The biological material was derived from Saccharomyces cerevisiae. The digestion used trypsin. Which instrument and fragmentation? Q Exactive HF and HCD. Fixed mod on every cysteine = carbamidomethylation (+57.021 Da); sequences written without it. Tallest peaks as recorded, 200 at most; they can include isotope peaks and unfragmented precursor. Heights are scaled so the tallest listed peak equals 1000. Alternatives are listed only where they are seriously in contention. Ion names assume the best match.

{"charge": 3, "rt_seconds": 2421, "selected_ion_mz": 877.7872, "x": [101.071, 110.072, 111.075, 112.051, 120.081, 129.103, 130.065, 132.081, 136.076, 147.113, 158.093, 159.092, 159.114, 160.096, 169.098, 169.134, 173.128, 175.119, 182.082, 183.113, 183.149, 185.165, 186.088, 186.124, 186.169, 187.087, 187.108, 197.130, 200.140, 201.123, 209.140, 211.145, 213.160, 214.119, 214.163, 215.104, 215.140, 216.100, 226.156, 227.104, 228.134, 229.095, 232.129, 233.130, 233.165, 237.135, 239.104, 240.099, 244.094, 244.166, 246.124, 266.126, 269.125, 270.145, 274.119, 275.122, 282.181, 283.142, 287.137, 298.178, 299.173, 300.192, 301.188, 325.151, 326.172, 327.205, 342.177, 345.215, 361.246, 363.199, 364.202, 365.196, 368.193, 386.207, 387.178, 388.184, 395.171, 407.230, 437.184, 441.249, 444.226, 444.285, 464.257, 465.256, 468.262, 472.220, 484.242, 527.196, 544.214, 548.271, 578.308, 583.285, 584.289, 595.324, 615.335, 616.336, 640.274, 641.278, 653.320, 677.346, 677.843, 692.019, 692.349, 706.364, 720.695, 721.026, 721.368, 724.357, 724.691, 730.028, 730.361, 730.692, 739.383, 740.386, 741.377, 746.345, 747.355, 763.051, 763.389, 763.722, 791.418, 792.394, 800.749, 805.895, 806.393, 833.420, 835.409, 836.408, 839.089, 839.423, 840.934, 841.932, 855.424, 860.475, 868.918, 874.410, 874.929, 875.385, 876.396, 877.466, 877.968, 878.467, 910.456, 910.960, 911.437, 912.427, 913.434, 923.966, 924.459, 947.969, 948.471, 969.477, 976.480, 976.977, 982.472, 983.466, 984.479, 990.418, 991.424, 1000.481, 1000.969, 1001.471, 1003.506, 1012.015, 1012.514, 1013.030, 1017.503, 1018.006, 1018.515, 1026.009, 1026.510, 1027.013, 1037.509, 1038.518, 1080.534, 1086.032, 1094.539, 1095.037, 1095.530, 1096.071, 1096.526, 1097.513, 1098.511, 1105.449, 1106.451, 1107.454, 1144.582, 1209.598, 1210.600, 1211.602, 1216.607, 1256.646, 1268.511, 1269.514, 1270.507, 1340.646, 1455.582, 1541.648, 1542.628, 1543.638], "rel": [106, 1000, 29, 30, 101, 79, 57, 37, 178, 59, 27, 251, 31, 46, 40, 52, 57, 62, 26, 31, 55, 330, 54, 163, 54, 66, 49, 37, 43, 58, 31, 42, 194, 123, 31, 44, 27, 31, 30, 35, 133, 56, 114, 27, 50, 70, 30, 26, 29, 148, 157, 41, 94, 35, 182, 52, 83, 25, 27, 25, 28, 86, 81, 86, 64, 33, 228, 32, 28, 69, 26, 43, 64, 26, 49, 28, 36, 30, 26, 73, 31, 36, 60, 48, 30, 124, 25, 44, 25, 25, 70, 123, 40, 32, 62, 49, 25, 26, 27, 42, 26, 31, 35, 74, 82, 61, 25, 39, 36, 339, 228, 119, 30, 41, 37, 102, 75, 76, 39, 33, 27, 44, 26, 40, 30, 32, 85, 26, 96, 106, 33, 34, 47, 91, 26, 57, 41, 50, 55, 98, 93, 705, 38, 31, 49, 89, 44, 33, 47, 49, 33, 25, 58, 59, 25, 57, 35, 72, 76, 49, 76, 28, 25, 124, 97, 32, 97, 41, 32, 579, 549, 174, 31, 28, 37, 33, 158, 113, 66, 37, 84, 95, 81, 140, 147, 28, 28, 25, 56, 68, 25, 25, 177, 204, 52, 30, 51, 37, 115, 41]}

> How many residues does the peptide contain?
Its length is 23 residues.

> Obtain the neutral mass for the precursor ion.
2630.340 Da, which is the difference m/z − 1.00728 multiplied by 3.

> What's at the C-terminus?
Valine [V].

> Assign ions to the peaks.
  232.129 y2
  345.215 y3
  444.285 y4
  1096.071 y19++
  214.119 b2
  342.177 b3
  441.249 b4
  578.308 b5
  706.364 b6
  835.409 b7
  548.271 b9++
  841.932 b14++
  947.969 b16++
  976.480 b17++
  1026.009 b18++
  1094.539 b19++
  215.104 y2-NH3
  327.205 y3-H2O
  325.151 b3-NH3
  833.420 b14-NH3++
  1017.503 b18-NH3++
  1086.032 b19-NH3++
  186.124 a2
  365.196 internal QVH
  395.171 internal HQE
  101.071 imm(Q)
  110.072 imm(H)
  120.081 imm(F)
  136.076 imm(Y)
  111.075 imm(H) M+1
  233.130 y2 M+1
  836.408 b7 M+1
  948.471 b16++ M+1
  976.977 b17++ M+1
  1018.006 b18-NH3++ M+1
  1018.515 b18-NH3++ M+2
  1026.510 b18++ M+1
  1027.013 b18++ M+2
  1095.037 b19++ M+1
  1095.530 b19++ M+2

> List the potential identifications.
  NVQVHQEPYVFNARPDGVHVINV: 99%

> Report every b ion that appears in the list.
b2, b3, b4, b5, b6, b7, b9, b14, b16, b17, b18 and b19.